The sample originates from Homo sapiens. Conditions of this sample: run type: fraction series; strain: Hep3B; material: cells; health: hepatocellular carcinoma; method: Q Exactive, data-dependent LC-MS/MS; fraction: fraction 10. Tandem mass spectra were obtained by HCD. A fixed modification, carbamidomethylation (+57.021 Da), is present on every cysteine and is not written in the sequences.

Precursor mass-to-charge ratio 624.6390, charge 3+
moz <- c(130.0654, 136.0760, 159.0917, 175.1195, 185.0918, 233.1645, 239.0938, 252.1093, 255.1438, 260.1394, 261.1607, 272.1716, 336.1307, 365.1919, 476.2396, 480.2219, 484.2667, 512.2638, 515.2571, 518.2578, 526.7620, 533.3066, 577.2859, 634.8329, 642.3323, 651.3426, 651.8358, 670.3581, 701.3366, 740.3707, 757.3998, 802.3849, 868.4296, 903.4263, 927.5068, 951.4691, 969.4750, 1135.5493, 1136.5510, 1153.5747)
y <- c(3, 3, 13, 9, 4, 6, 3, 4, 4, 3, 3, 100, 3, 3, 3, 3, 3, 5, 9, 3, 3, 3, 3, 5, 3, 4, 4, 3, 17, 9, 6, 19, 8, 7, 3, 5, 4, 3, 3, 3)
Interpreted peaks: [(175.1195, "y1 +R"), (272.1716, "y2 +P"), (515.2571, "y4 +QD"), (701.3366, "y5 +W"), (802.3849, "y6 +T"), (903.4263, "y7 +T"), (261.1607, "b2 +FL"), (512.2638, "b4 +NH"), (740.3707, "b6 +ID"), (868.4296, "b7 +Q"), (969.4750, "b8 +T"), (255.1438, "y2-17"), (951.4691, "b8-18"), (476.2396, "b8-18^2"), (526.7620, "b9-18^2"), (1153.5747, "b10-18"), (577.2859, "b10-18^2"), (233.1645, "a2"), (484.2667, "a4"), (252.1093, "internal-NH"), (365.1919, "internal-LNH"), (480.2219, "internal-NHID"), (159.0917, "imm W")]
Candidate: FLNHIDQTTTWQDPR - secure, 99%
Molecular formula: C83H122N24O26; Error: -0.6 ppm; Explained intensity: 81%; Cleavages seen: 10 of 14; Protein match: Transcriptional coactivator YAP1 (YAP1, P46937); Location: 189-203; Neutral mass: 1870.895 Da